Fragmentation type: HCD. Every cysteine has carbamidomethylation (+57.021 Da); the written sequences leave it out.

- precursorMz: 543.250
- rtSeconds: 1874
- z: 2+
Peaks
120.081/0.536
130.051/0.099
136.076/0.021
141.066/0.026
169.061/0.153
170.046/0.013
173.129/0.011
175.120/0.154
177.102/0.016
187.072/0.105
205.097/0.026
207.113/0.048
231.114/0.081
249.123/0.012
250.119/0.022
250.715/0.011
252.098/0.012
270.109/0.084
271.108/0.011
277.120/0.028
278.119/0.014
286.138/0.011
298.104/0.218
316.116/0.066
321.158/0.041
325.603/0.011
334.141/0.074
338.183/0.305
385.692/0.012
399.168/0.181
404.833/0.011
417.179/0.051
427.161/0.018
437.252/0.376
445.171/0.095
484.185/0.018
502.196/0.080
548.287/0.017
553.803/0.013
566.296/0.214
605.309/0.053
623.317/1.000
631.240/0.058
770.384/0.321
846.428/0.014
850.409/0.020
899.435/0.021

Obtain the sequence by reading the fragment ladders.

From precursor m/z 543.250 and charge 2+, the neutral mass comes to 1084.485 Da.

The y series is read from the C-terminus and starts from water plus a proton (19.018):
y1 175.120: +156.102 = R
y2 338.183: +163.063 = Y
y3 437.252: +99.069 = V
y4 566.296: +129.044 = E
y5 623.317: +57.021 = G
y6 770.384: +147.067 = F
y7 899.435: +129.051 = E
Remainder from the last y ion to MH+: 186.06 = a gap, perhaps A + D, or E + G

The b series goes from the N-terminus, and its starting value is a proton (1.007):
b? 187.072: +186.065 = a gap, perhaps W, or A + D, or E + G
b? 316.116: +129.044 = E

Putting the steps together: (186.065 Da)EFGEVYR. This is not a full sequence.

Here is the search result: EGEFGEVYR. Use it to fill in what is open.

EG accounts for the 186.065 gap (calc. 186.064).
Peptide mass: 1084.483 Da (calculated).

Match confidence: 99%
Explained peaks: 120.081 -> imm. F, 136.076 -> imm. Y, 169.061 -> b2-H2O, 175.120 -> y1, 177.102 -> FG-CO internal, 187.072 -> b2, 205.097 -> FG internal, 249.123 -> EF-CO internal, 277.120 -> EF internal, 286.138 -> GEV internal, 298.104 -> b3-H2O, 316.116 -> b3, 321.158 -> y2-NH3, 334.141 -> GEF internal, 338.183 -> y2, 385.692 -> y6++, 437.252 -> y3, 445.171 -> b4-H2O, 502.196 -> b5-H2O, 548.287 -> y4-H2O, 566.296 -> y4, 605.309 -> y5-H2O, 623.317 -> y5, 631.240 -> b6-H2O, 770.384 -> y6, 899.435 -> y7